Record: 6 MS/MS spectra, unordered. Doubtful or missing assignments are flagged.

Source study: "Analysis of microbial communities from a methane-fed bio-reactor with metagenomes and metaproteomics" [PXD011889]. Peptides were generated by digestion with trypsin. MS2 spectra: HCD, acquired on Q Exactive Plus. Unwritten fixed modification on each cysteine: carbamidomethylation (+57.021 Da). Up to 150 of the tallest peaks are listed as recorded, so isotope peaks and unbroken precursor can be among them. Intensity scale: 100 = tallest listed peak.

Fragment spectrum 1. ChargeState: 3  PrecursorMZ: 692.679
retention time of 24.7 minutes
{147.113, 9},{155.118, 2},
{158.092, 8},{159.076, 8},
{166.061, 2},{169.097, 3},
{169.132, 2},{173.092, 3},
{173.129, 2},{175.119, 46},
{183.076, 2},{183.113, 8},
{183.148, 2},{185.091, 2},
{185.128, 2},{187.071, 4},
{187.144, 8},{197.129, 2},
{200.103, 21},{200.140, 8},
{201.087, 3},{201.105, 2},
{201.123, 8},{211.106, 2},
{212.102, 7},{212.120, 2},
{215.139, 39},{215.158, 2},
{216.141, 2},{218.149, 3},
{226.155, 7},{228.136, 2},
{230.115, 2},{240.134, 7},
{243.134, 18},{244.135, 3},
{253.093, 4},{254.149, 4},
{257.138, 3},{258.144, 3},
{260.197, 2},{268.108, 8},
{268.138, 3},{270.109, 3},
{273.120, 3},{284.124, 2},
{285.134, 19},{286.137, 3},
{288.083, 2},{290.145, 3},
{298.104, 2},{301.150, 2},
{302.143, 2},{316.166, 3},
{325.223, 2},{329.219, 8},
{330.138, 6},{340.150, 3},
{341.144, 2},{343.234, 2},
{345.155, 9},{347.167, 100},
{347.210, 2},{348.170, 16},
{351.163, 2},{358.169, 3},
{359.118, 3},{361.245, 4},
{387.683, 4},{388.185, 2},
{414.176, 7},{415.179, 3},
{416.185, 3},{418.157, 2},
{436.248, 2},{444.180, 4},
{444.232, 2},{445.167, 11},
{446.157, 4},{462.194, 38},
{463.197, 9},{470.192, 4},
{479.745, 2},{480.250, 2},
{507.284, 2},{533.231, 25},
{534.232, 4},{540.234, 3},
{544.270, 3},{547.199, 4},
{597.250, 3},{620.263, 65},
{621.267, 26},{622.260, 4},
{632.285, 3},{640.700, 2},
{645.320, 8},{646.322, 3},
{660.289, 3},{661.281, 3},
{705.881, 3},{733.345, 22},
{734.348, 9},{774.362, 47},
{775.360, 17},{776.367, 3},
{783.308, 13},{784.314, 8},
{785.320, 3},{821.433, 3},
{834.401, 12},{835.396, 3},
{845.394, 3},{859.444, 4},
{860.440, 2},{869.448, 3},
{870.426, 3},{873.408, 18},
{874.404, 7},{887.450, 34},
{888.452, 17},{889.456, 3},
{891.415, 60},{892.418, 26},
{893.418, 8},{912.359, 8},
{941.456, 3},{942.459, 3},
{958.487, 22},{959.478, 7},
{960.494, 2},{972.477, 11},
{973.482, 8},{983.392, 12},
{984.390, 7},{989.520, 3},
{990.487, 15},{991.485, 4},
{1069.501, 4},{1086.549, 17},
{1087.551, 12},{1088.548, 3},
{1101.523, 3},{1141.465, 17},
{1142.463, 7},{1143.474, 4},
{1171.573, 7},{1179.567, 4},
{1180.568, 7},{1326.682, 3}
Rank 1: KVTSNDEIAQVGTISAN(deam)GDR
Probability correct: 99%
Assignments: 158.09 (y(1)-17), 159.08 (internal GT), 173.13 (internal VT-28), 175.12 (y(1)), 183.11 (internal VT-18), 185.13 (internal IA), 187.07 (internal AN(deam)), 187.14 (internal TI-28), 197.13 (internal TI-18), 200.10 (internal AQ), 200.14 (internal QV-28), 201.11 (internal AQ iso1), 201.12 (internal VT), 215.14 (internal TI), 216.14 (internal TI iso1), 228.14 (internal QV), 240.13 (internal VGT-18), 243.13 (internal EI), 244.14 (internal EI iso1), 257.14 (b(5)-17^2+), 258.14 (internal VGT), 273.12 (y(2)-17), 288.08 (internal N(deam)GD), 290.15 (y(2)), 329.22 (b(3)), 330.14 (y(3)-17), 347.17 (y(3)), 348.17 (y(3) iso1), 358.17 (y(7)-18^2+), 359.12 (internal NDE), 387.68 (b(7)^2+), 388.19 (b(7)^2+ iso1), 418.16 (internal TSND), 444.18 (y(4)-18), 445.17 (y(4)-17), 462.19 (y(4)), 463.20 (y(4) iso1), 479.75 (b(9)^2+), 480.25 (b(9)^2+ iso1), 533.23 (y(5)), 534.23 (y(5) iso1), 620.26 (y(6)), 621.27 (y(6) iso1), 645.32 (b(6)), 646.32 (b(6) iso1), 733.35 (y(7)), 734.35 (y(7) iso1), 774.36 (b(7)), 775.36 (b(7) iso1), 776.37 (b(7) iso2), 834.40 (y(8)), 835.40 (y(8) iso1), 870.43 (b(8)-17), 873.41 (y(9)-18), 874.40 (y(9)-18 iso1), 887.45 (b(8)), 888.45 (b(8) iso1), 889.46 (b(8) iso2), 891.42 (y(9)), 892.42 (y(9) iso1), 893.42 (y(9) iso2), 941.46 (b(9)-17), 942.46 (b(9)-17 iso1), 958.49 (b(9)), 972.48 (y(10)-18), 973.48 (y(10)-18 iso1), 990.49 (y(10)), 991.49 (y(10) iso1), 1086.55 (b(10)), 1087.55 (b(10) iso1), 1088.55 (b(10) iso2), 1101.52 (y(11)-17), 1171.57 (y(12)-18)

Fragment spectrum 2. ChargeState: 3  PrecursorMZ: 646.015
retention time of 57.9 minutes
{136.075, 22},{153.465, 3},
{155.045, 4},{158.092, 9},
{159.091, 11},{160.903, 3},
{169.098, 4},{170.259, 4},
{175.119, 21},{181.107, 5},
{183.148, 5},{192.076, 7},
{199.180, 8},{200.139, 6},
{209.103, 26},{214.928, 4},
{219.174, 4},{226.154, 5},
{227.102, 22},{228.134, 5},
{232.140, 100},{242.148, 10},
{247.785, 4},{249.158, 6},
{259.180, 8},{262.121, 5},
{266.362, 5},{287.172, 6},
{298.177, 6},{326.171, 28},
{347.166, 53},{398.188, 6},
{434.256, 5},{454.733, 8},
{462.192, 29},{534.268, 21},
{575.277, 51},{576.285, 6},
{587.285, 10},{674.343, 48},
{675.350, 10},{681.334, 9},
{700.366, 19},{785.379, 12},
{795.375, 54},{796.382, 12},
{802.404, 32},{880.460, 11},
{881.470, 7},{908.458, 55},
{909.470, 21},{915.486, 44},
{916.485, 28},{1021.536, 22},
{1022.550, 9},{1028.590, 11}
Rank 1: no confident match

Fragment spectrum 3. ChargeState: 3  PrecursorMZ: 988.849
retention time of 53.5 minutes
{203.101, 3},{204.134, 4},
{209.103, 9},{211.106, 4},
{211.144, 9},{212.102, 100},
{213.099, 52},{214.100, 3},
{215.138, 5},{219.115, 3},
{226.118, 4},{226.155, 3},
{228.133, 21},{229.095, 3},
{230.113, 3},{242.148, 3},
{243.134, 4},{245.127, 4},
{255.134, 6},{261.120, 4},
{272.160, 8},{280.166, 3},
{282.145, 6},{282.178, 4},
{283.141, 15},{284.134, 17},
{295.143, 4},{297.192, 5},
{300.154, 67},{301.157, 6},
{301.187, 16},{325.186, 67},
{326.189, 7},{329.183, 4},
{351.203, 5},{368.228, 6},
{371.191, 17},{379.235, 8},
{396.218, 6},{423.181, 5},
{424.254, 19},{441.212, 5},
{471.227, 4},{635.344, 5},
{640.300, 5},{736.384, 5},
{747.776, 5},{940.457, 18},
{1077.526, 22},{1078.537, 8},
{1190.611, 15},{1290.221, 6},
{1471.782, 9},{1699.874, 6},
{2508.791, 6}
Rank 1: DAIAPNLVQTLENNPAIIHGGPFANIAHG
Probability correct: 90%
Assignments: 209.10 (internal AH), 212.10 (internal PN), 213.10 (y(2)), 214.10 (y(2) iso1), 215.14 (internal TL), 228.13 (internal NL), 230.11 (internal QT), 243.13 (internal LE), 245.13 (internal PF), 272.16 (a(3)), 282.15 (b(3)-18), 282.18 (internal IAP), 283.14 (y(6)-17^2+), 284.13 (y(3)), 300.15 (b(3)), 301.16 (b(3) iso1), 325.19 (internal PNL), 326.19 (internal PNL iso1), 329.18 (internal VQT), 371.19 (b(4)), 424.25 (internal PNLV), 736.38 (y(15)^2+), 940.46 (y(10)), 1077.53 (y(11)), 1078.54 (y(11) iso1), 1190.61 (y(12)), 1471.78 (y(15)), 1699.87 (y(17))

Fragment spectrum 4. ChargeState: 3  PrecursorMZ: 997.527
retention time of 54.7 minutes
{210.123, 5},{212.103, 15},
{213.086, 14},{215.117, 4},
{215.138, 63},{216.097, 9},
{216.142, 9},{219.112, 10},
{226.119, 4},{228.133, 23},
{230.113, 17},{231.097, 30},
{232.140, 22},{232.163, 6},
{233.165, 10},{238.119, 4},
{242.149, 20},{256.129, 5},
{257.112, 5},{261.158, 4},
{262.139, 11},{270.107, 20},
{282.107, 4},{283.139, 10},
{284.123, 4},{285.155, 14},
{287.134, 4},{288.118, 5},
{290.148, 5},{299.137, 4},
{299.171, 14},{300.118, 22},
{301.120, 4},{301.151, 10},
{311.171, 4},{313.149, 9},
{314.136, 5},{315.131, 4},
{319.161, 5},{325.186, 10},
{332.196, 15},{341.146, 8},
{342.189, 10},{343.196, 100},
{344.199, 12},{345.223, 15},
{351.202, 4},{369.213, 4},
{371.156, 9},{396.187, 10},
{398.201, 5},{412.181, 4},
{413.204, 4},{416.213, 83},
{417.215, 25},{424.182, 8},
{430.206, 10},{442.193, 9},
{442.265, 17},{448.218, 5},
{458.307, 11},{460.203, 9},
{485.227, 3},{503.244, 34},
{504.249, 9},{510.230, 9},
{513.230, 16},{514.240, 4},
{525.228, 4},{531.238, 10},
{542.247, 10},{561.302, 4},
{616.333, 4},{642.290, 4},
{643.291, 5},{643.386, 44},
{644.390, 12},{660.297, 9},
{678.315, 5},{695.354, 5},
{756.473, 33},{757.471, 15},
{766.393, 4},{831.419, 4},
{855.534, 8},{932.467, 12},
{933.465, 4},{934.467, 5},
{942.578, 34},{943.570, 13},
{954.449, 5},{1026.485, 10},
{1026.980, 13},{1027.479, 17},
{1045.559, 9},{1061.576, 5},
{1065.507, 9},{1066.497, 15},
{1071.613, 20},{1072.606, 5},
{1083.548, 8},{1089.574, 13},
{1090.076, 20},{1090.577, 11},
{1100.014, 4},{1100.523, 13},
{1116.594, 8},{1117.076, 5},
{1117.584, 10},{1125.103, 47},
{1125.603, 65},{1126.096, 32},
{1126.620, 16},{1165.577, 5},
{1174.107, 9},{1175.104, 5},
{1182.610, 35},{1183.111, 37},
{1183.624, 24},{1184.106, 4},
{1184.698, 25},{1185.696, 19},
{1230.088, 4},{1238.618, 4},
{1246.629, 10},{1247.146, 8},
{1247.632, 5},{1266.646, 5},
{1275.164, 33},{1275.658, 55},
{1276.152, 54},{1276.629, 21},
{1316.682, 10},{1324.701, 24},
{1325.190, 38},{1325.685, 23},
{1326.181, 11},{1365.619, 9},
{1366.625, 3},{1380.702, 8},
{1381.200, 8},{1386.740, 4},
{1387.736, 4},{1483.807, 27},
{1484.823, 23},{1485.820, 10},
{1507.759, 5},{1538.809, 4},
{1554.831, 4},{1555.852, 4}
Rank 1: LMIEIASKTN(deam)DITGDGTTTATVLGQAIVR
Probability correct: 30%
Next best: LMIEIASKTNDITGDGTTTATVLGQAIVR via the M+1 peak [10%]
A deamidated peptide is hard to tell from a heavier isotope of the unmodified one.
Assignments (best match): 458.31 (y(4)), 643.39 (y(6)), 644.39 (y(6) iso1), 756.47 (y(7)), 757.47 (y(7) iso1), 855.53 (y(8)), 1117.08 (y(22)^2+), 1117.58 (y(22)^2+ iso1), 1165.58 (b(23)-18^2+)

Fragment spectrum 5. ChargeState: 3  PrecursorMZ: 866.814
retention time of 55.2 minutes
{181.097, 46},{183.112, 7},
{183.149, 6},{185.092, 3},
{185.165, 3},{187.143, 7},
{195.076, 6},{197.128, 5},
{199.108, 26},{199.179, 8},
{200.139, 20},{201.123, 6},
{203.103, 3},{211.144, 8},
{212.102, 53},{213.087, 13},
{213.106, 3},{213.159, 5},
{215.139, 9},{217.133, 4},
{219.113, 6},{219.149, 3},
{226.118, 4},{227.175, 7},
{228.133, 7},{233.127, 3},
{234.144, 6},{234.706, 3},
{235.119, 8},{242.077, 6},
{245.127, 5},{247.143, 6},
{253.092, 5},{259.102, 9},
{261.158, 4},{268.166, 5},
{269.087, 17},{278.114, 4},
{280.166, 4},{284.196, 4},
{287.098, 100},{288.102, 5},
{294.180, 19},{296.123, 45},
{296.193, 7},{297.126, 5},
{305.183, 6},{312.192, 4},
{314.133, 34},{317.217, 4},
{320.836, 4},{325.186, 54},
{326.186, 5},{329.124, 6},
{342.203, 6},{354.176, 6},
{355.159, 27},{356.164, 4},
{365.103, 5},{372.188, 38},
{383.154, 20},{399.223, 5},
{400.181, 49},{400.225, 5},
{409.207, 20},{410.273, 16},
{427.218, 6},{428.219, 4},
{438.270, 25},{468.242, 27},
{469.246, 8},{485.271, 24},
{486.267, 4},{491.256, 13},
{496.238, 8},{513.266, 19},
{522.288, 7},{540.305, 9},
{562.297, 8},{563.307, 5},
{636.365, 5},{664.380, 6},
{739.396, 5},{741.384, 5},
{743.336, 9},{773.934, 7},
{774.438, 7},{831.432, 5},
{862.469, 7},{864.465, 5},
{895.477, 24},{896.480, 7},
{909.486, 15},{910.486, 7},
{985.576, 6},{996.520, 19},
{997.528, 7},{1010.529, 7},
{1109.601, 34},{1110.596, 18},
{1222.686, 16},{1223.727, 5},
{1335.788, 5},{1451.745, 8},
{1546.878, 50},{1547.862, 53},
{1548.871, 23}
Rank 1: N(deam)GNILLDPTIPNLIITPHVAWASK
Probability correct: 70%
Next best: NGN(deam)ILLDPTIPNLIITPHVAWASK [25%]
The peaks do not settle the modification site.
Assignments (best match): 234.14 (y(2)), 259.10 (a(3)), 269.09 (b(3)-18), 287.10 (b(3)), 288.10 (b(3) iso1), 294.18 (internal PTI-18), 296.12 (internal DPT-18), 297.13 (internal DPT-18 iso1), 305.18 (y(3)), 312.19 (internal PTI), 314.13 (internal DPT), 325.19 (internal IPN), 326.19 (internal IPN iso1), 342.20 (internal LLD), 372.19 (a(4)), 383.15 (b(4)-17), 400.18 (b(4)), 427.22 (internal LDPT), 438.27 (internal IPNL), 485.27 (a(5)), 491.26 (y(4)), 496.24 (b(5)-17), 513.27 (b(5)), 562.30 (y(5)), 636.37 (internal PTIPNL), 741.38 (b(7)), 773.93 (y(14)^2+), 774.44 (y(14)^2+ iso1), 895.48 (y(8)), 896.48 (y(8) iso1), 996.52 (y(9)), 997.53 (y(9) iso1), 1109.60 (y(10)), 1110.60 (y(10) iso1), 1222.69 (y(11)), 1335.79 (y(12)), 1546.88 (y(14))

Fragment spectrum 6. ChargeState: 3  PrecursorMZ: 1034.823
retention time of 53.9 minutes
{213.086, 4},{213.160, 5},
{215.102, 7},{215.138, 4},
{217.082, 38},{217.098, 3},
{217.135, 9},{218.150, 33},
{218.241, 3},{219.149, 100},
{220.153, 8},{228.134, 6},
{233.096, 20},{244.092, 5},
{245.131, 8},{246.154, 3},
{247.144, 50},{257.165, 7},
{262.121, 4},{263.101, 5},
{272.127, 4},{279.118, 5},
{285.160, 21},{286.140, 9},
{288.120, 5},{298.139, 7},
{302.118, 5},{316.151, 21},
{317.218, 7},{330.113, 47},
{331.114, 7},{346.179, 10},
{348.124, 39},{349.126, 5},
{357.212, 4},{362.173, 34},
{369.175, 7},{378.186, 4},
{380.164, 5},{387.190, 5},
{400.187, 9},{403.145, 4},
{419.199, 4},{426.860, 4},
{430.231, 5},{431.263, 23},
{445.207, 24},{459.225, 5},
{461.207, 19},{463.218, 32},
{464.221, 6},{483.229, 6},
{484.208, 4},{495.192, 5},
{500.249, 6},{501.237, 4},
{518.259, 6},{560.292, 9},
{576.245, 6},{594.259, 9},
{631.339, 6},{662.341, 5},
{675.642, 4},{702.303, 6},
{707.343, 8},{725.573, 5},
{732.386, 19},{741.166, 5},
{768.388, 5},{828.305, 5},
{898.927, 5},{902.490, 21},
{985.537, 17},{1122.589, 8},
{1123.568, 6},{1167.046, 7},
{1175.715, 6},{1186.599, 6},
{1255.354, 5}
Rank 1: FVDTMIIDGLTDAFNN(deam)YHMGITAENVAK via the M+1 peak
Probability correct: 45%
Next best: FVDTMIIDGLTDAFN(deam)NYHMGITAENVAK via the M+1 peak [40%]
Assignments (best match): 215.10 (internal VD), 215.14 (internal LT), 217.08 (internal DT), 217.14 (internal MI-28), 218.15 (y(2)), 219.15 (a(2)), 220.15 (a(2) iso1), 233.10 (internal TM), 244.09 (internal EN), 245.13 (internal MI), 247.14 (b(2)), 262.12 (internal FN), 286.14 (internal IDG), 288.12 (internal TDA), 298.14 (internal VDT-18), 316.15 (internal VDT), 317.22 (y(3)), 330.11 (internal DTM-18), 331.11 (internal DTM-18 iso1), 346.18 (internal TMI), 348.12 (internal DTM), 349.13 (internal DTM iso1), 362.17 (b(3)), 387.19 (internal DGLT), 431.26 (y(4)), 445.21 (b(4)-18), 461.21 (internal DTMI), 463.22 (b(4)), 464.22 (b(4) iso1), 576.25 (b(5)-18), 594.26 (b(5)), 631.34 (y(6)), 707.34 (b(6)), 732.39 (y(7)), 902.49 (y(9))